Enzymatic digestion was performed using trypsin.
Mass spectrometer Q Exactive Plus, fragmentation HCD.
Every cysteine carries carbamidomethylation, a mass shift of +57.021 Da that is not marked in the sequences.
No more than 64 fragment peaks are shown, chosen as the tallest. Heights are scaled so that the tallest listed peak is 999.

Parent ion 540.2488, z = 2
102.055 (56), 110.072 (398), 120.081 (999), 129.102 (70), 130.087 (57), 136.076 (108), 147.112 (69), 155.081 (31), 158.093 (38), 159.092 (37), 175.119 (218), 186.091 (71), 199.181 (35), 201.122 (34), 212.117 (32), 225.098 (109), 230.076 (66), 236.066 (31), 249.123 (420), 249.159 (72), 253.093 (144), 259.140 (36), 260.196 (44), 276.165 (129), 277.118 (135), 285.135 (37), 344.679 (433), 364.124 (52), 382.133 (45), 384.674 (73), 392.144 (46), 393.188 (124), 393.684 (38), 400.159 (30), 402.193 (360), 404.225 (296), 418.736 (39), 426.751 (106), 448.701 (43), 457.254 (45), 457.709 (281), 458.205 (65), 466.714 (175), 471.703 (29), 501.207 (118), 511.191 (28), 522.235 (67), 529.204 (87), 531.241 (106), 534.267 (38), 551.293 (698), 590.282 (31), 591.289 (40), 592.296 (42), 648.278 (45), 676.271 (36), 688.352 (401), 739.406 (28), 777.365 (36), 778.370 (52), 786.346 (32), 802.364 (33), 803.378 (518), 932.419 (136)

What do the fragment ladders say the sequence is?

At charge 2+, a precursor m/z of 540.2488 gives a neutral mass of 1078.483 Da.

y series, read from the C-terminus, beginning at water plus a proton (19.018):
y1 175.119: +156.101 = R
y2 276.165: +101.046 = T
y3 404.225: +128.060 = Q
y4 551.293: +147.068 = F
y5 688.352: +137.059 = H
y6 803.378: +115.026 = possibly D
y7 932.419: +129.041 = E
What remains between the final y ion and the whole peptide (MH+)? 147.07 = F

b series, read from the N-terminus, starting from a proton (1.007):
b2 277.118: +276.111 = perhaps E + F (order unknown)
b3 392.144: +115.026 = possibly D
b4 529.204: +137.060 = H
b5 676.271: +147.067 = F
MH+ - H2O - last b ion: 385.21 = a stretch of undetermined residues

Result: FE(115.026 Da)HFQTR, incomplete where a mass is shown.

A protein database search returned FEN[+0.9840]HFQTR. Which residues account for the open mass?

The gap of 115.026 is N[+0.9840], calculated 115.027.
Its calculated mass is 1078.483 Da, and the precursor gives 1078.483.

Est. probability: 99%
Ion assignments: 102.055 = imm. E; 110.072 = imm. H; 120.081 = imm. F; 158.093 = y1-NH3; 175.119 = y1; 225.098 = internal N[+0.9840]H-CO; 249.123 = a2; 253.093 = internal N[+0.9840]H; 259.140 = y2-NH3; 276.165 = y2; 277.118 = b2; 285.135 = internal HF; 344.679 = y5++; 364.124 = internal EN[+0.9840]H-H2O; 382.133 = internal EN[+0.9840]H; 392.144 = b3; 393.188 = y6-H2O++; 400.159 = internal N[+0.9840]HF; 402.193 = y6++; 404.225 = y3; 457.709 = y7-H2O++; 458.205 = y7-NH3++; 466.714 = y7++; 501.207 = a4; 511.191 = b4-H2O; 529.204 = b4; 531.241 = precursor-H2O++; 534.267 = y4-NH3; 551.293 = y4; 648.278 = a5; 676.271 = b5; 688.352 = y5; 786.346 = y6-NH3; 803.378 = y6; 932.419 = y7